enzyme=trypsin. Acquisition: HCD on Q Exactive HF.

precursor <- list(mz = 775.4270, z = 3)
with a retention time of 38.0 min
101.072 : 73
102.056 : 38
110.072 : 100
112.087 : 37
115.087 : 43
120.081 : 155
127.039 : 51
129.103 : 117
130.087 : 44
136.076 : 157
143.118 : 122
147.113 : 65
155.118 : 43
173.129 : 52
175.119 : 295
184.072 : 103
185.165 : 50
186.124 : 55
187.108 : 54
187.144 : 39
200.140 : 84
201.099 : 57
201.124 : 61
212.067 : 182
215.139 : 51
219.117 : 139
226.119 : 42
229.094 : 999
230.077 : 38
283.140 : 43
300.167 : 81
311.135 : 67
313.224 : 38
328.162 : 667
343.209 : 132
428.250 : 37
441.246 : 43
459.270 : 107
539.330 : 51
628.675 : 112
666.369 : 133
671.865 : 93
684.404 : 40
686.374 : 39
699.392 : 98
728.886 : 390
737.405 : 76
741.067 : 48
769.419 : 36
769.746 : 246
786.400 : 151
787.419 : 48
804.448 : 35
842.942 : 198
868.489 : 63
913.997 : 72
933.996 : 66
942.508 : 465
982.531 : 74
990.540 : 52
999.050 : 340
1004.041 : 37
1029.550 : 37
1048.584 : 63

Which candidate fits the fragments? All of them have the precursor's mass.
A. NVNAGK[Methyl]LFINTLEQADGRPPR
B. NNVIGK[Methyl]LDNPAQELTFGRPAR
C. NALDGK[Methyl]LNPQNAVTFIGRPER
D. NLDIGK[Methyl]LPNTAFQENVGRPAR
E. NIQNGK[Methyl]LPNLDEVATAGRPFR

(B)

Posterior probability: 90%
Identified fragments: 229.094 [b2], 328.162 [b3], 942.508 [y17²⁺], 728.886 [y13²⁺], 999.050 [y18²⁺], 175.119 [y1], 769.746 [parent-NH3³⁺], 842.942 [y15²⁺], 212.067 [b2-NH3], 120.081 [imm. F], 786.400 [y14²⁺], 666.369 [y18³⁺], 343.209 [y3], 459.270 [y8²⁺], 699.392 [y19³⁺], 671.865 [y12²⁺], 200.140 [int(GK[Methyl])], 300.167 [a3], 737.405 [y20³⁺], 982.531 [b9], 101.072 [imm. Q], 913.997 [y16²⁺], 311.135 [b3-NH3], 933.996 [y17-NH3²⁺], 868.489 [b8], 1048.584 [y19²⁺], 201.099 [a2], 990.540 [y18-NH3²⁺], 215.139 [int(LT)], 787.419 [y7-NH3], 283.140 [int(NPA)], 441.246 [b4], 187.144 [int(LT-CO)], 686.374 [y6-NH3], 102.056 [imm. E], 230.077 [int(DN)], 313.224 [int(IGK[Methyl])], 428.250 [int(GK[Methyl]LD)], 112.087 [imm. R-NH3], 1029.550 [y9-NH3], 769.419 [parent-H2O³⁺], 804.448 [y7]